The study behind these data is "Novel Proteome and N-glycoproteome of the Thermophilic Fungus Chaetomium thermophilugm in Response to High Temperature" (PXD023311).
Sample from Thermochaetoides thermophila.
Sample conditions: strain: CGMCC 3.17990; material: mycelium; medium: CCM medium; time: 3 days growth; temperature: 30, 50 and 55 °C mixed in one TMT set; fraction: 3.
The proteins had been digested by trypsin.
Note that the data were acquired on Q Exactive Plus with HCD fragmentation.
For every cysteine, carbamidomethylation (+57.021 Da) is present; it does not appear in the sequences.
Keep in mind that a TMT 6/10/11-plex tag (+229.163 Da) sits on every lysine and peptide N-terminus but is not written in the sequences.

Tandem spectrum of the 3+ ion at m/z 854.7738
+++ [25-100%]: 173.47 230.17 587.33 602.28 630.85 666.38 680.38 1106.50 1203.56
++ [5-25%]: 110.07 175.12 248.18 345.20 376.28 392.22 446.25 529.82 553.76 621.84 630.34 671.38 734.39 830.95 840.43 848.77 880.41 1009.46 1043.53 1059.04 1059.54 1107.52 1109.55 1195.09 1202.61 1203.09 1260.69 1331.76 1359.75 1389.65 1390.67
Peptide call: DTPSKADSVPPESGTGTSSQR (high)
Elemental formula: C100[13C]8H178N28[15N]2O41; Theoretical neutral mass: 2561.2975 Da; Precursor mass error: +0.8 ppm; Matched intensity: 73%; Bond coverage: 11 of 20; Protein match: SGF29 C-terminal domain-containing protein (CTHT_0040490, G0S9Z9); Protein positions: 194-214; Organism: Chaetomium thermophilum; Order taken from the database: P3-A6, S13-T17, S18-Q20
Matched peaks: {"y1": 175.12, "cleaved tag": 230.17, "b1": 345.20, "b2": 446.25, "b6(2+)": 529.82, "y11(2+)": 553.76, "b7(2+)": 587.33, "y12(2+)": 602.28, "b8-H2O(2+)": 621.84, "b8(2+)": 630.85, "b9-H2O(2+)": 671.38, "b9(2+)": 680.38, "precursor-H2O(3+)": 848.77, "y9": 880.41, "y10": 1009.46, "b17(2+)": 1043.53, "y19(2+)": 1059.04, "y19(2+) 13C": 1059.54, "y11": 1106.50, "y20(2+)": 1109.55, "y12": 1203.56, "b8": 1260.69, "a9": 1331.76, "b9": 1359.75, "y14": 1389.65}